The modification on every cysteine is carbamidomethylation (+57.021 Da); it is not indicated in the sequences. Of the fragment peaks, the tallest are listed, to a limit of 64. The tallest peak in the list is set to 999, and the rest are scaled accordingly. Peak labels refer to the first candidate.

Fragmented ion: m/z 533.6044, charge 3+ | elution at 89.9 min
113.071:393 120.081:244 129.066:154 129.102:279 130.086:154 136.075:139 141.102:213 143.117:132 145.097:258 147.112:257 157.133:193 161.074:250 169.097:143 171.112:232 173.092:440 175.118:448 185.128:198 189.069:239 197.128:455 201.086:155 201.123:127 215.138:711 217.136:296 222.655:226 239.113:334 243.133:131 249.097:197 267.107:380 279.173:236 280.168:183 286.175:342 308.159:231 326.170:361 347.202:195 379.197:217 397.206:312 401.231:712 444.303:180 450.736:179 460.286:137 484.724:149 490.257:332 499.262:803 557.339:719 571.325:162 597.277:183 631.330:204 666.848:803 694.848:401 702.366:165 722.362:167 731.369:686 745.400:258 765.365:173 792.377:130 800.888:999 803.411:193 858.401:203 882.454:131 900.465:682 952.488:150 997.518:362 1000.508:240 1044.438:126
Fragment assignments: 175.12: y1; 444.30: y3; 222.66: y3^2+; 280.17: y4^2+; 401.23: y6^2+; 631.33: y10^2+; 666.85: y11^2+; 731.37: y12^2+; 267.11: b2; 1000.51: y8-NH3; 722.36: y12-H2O^2+; 249.10: b2-H2O; 239.11: a2
Candidates, best first:
1. HEAMITDLEDRLR (99%)
Modifications: none
Molecular formula: C66H111N21O23S
Precursor mass error: +2.0 ppm
Backbone bonds with an ion: 7 of 12
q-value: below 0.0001
Probably co-isolated: LGMLDPDERDKDGMPLTAR, 4+, precursor 533.26. Ions: 171.11: b2; 347.20: y3; 460.29: y4; 557.34: y5; 745.40: y7

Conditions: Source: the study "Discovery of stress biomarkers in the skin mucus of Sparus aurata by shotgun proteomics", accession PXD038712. The origin of the sample is Sparus aurata. Conditions of this sample: material: skin mucus; treatment: hypoxia. Digested with trypsin. The data come from Q Exactive.